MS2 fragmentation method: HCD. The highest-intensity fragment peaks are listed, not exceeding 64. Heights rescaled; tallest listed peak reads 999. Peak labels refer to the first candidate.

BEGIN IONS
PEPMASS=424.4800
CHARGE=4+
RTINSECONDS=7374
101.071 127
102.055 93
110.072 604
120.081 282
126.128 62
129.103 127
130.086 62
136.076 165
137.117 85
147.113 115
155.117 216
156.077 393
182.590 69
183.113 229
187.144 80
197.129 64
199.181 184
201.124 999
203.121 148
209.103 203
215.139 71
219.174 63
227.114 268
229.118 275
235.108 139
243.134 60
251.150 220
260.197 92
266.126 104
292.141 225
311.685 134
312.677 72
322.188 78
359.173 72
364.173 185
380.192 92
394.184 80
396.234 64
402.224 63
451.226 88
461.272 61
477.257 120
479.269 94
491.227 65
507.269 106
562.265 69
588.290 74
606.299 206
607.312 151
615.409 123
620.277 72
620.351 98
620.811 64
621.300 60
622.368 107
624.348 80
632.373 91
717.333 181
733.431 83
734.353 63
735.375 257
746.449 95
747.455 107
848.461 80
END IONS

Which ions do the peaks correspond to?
[(101.071, "imm(Q)"), (102.055, "imm(E)"), (110.072, "imm(H)"), (156.077, "y1+"), (182.590, "y3++"), (201.124, "a2+"), (209.103, "y2-H2O+"), (227.114, "y2+"), (229.118, "b2+"), (322.188, "LHA internal"), (359.173, "y6-NH3++"), (364.173, "y3+"), (380.192, "ELH internal"), (394.184, "HQQ internal"), (477.257, "y4+"), (507.269, "LHQQ internal"), (588.290, "y5-H2O+"), (606.299, "y5+"), (620.811, "y10++"), (717.333, "y6-NH3+"), (734.353, "y6+"), (848.461, "b7+")]

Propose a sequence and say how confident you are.
LDLLHQQLQELHAH (99%)

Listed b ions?
b2 and b7.

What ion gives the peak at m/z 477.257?
mz=477.257; ion=y4+; description=the last 4 residues (LHAH), charge 1+